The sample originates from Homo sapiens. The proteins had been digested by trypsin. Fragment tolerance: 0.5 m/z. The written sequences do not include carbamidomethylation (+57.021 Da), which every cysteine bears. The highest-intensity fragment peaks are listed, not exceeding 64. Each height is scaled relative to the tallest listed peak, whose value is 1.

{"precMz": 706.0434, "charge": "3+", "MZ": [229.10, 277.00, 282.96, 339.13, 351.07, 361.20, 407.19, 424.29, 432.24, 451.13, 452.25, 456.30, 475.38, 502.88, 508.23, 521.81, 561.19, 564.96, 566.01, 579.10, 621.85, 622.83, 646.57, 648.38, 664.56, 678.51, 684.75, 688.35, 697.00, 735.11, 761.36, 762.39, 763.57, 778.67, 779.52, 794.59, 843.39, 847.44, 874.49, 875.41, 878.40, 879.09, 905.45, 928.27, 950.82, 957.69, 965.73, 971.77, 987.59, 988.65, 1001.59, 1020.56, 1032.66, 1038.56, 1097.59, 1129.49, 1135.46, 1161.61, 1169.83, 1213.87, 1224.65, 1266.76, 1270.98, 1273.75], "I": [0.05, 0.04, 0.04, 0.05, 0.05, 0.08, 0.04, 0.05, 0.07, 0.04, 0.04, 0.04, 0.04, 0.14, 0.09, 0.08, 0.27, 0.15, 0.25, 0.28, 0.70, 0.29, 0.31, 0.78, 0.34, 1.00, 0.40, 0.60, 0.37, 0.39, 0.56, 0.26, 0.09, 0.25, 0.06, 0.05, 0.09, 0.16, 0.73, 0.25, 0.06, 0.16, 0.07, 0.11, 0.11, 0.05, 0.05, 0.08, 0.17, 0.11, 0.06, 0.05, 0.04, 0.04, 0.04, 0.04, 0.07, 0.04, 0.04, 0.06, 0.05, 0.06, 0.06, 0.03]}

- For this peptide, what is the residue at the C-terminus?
  That is arginine (R).

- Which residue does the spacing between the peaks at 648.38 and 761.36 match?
  The peaks are 112.98 apart, matching leucine or isoleucine (L/I) with residue mass 113.08.

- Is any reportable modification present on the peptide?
  Yes. Modification list: oxidation on M4.

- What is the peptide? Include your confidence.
  1. RKTM(ox)QGEGPQLLLSEAVSR | confident

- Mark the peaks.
  678.51: b12(2+); 648.38: y6; 874.49: y8; 621.85: b11(2+); 761.36: y7; 735.11: b13(2+); 561.19: y5; 762.39: y7 13C; 875.41: y8 13C; 778.67: b14(2+); 987.59: y9; 847.44: b7; 928.27: b17(2+); 988.65: y9 13C; 843.39: b15(2+); 361.20: y3; 432.24: y4; 878.40: b16(2+); 1001.59: b9; 1224.65: b11-18; 424.29: b7(2+); 1097.59: y10-18; 1129.49: b10

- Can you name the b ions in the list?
  b7, b9, b10, b11, b12, b13, b14, b15, b16 and b17.

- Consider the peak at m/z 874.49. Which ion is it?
  You are looking at y8 at m/z 874.49, which corresponds to the last 8 residues (LLSEAVSR), charge 1+.

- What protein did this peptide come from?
  Large proline-rich protein BAG6 (BAG6, P46379), residues 1051 to 1069.